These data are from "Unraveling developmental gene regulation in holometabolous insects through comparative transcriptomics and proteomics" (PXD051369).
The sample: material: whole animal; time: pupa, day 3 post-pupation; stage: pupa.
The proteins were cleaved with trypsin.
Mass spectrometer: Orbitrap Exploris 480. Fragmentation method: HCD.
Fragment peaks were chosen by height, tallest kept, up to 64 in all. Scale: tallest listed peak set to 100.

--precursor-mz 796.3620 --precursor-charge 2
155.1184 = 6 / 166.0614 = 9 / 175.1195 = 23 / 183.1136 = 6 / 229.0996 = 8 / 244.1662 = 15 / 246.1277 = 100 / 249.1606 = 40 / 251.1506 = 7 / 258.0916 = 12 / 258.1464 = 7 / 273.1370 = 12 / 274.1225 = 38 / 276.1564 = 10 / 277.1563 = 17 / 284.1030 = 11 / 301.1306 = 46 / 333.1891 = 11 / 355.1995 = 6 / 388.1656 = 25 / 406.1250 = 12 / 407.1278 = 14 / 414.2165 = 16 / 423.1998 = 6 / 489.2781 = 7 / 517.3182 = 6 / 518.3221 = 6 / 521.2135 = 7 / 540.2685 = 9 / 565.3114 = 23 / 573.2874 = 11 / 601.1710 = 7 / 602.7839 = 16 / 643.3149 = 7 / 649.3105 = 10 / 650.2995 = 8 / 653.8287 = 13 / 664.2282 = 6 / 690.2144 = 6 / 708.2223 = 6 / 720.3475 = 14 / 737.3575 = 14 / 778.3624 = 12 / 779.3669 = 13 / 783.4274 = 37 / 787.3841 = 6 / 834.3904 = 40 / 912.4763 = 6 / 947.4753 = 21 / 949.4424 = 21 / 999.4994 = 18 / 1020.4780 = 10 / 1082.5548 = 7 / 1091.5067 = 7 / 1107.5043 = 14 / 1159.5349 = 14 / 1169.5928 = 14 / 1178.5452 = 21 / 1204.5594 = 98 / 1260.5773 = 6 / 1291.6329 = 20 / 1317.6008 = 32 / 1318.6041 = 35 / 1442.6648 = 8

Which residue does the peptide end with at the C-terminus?
Arginine, i.e. R.

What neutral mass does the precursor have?
1590.709 Da, i.e. (m/z − 1.00728) × 2.

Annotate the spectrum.
175.1195 is y1; 333.1891 is y3; 489.2781 is y5; 649.3105 is y6; 720.3475 is y7; 834.3904 is y8; 947.4753 is y9; 1107.5043 is y10; 1204.5594 is y11; 602.7839 is y11^2; 1318.6041 is y12; 274.1225 is b2; 388.1656 is b3; 246.1277 is a2; 258.0916 is internal PC[Carbamidomethyl]; 258.1464 is internal VSA

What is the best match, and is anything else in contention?
C[Carbamidomethyl]INPC[Carbamidomethyl]INAC[Carbamidomethyl]GVSAR (confidence 99%)

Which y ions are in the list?
y1, y3, y5, y6, y7, y8, y9, y10, y11 and y12.